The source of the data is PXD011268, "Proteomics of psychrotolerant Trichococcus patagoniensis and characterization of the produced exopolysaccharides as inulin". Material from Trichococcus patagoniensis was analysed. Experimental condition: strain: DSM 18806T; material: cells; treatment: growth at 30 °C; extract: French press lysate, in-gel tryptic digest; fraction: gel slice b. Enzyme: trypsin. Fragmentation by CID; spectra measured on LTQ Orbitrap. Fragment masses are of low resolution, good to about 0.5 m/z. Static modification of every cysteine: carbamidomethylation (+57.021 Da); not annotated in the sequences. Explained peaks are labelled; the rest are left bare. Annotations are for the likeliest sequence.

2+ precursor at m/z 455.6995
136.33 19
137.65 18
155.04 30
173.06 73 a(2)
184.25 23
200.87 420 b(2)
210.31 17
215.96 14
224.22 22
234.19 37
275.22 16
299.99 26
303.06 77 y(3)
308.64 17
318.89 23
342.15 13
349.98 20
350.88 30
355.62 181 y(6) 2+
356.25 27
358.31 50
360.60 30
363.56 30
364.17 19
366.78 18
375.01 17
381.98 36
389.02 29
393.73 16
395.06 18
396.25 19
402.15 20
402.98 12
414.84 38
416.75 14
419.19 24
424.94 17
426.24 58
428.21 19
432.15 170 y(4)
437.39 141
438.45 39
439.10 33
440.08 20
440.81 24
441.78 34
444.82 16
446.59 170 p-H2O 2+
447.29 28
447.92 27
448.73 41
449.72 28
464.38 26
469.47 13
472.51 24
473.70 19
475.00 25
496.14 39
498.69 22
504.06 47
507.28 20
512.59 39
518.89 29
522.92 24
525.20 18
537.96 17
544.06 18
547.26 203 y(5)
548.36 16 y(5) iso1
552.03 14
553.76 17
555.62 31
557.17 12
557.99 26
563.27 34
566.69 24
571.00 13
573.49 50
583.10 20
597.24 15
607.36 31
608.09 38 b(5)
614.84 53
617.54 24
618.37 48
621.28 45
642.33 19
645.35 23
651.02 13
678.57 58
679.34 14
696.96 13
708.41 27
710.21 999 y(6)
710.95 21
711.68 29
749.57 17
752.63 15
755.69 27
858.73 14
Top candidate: AEYDEAGR
Confidence in the match: firm, 98%
Modified residues: none
Elemental formula: C37H55N11O16
Theoretical neutral mass: 909.3828 Da
Precursor mass error: +1.8 ppm
Intensity explained: 50%
Bonds covered: 4 of 7
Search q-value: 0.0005
Species: Trichococcus patagoniensis